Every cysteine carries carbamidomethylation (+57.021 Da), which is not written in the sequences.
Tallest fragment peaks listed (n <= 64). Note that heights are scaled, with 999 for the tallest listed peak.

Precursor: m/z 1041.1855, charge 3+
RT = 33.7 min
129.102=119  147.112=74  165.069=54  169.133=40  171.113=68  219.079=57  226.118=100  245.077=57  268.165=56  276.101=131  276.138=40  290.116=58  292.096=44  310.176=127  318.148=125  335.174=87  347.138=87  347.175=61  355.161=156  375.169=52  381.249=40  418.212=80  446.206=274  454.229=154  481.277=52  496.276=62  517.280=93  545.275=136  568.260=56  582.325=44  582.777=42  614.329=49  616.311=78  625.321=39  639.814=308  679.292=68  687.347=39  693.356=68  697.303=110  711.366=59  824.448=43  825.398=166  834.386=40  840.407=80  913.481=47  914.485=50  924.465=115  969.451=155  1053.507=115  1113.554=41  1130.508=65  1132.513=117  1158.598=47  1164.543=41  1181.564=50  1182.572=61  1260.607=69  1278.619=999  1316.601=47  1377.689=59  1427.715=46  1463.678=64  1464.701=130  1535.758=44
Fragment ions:
y1	147.112
y2	310.176
y4	568.260
y5	697.303
y6	825.398
y7	924.465
y8	1053.507
y9	1181.564
y10	1278.619
y10^2	639.814
y11	1377.689
y13	1535.758
b2	171.113
b3	318.148
b4	446.206
b5	545.275
b6	616.311
b7	687.347
b8	834.386
b11	1158.598
y1-H2O	129.102
y5-H2O	679.292
y9-NH3	1164.543
y9-NH3^2	582.777
y10-H2O	1260.607
b5-CH4SO	481.277
a4	418.212
a5	517.280
internal AM[+15.9949]	219.079
internal PQ	226.118
internal DE	245.077
internal PVA	268.165
internal M[+15.9949]Q	276.101
internal M[+15.9949]K	276.138
internal AAM[+15.9949]	290.116
internal AM[+15.9949]Q	347.138
internal AM[+15.9949]K	347.175
internal PQE	355.161
internal M[+15.9949]QV	375.169
internal PVAL	381.249
internal VPQE	454.229
internal PVALD	496.276
internal PQEVK	582.325
internal PVALDE	625.321
internal PQEVKE	711.366
y9 13C	1182.572
First choice: VAM[+15.9949]QVAAM[+15.9949]KPVALDEASVPQEVKEEEYK - confident, 99%
Mods: oxidation on M3 and oxidation on M8
Theoretical neutral mass: 3120.5359 Da
Precursor mass error: -0.4 ppm
Matched intensity: 80%
Bond coverage: 19 of 27
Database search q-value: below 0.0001
From protein: Elongation factor Ts (tsf, A0AAD1BI84)
Taxon: Prevotella intermedia
Observed mass: 3120.535 Da

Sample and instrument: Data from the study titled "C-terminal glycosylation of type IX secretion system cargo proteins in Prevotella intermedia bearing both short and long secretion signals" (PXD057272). The specimen is from Prevotella intermedia ATCC 25611 = DSM 20706. Sample details: strain: ATCC 25611; medium: brain-heart infusion and tryptic soy broth with hemin, vitamin K and cysteine; time: 24 h growth. The protease used was trypsin. The peptides were measured on Orbitrap Fusion Lumos.